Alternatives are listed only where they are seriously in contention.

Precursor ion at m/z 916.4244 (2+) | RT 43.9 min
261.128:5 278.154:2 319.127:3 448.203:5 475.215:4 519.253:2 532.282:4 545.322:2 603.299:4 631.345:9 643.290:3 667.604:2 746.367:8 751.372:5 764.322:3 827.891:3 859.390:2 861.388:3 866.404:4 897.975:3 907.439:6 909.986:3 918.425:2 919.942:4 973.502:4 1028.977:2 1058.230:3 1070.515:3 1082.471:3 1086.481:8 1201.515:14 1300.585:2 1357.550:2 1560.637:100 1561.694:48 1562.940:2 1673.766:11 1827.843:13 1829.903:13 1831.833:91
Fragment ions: 448.203 = y4, 532.282 = b5, 631.345 = b6, 746.367 = b7, 751.372 = y7, 907.439 = parent-H2O²⁺, 918.425 = b9, 1086.481 = y10, 1201.515 = y11, 1300.585 = y12, 1673.766 = y15
Ranking: {"TGLPYVDGDYFGVDEGK": "90%"}
Modifications: none
Calculated mass: 1830.8312 Da
Precursor mass error: +1.7 ppm
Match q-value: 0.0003
Measured neutral mass: 1830.834 Da
Specificity: one end was not made by the enzyme

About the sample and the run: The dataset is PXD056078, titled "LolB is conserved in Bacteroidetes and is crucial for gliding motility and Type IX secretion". Material from Flavobacterium johnsoniae was analysed. The protease here was trypsin. What were the spectra measured on? timsTOF Pro.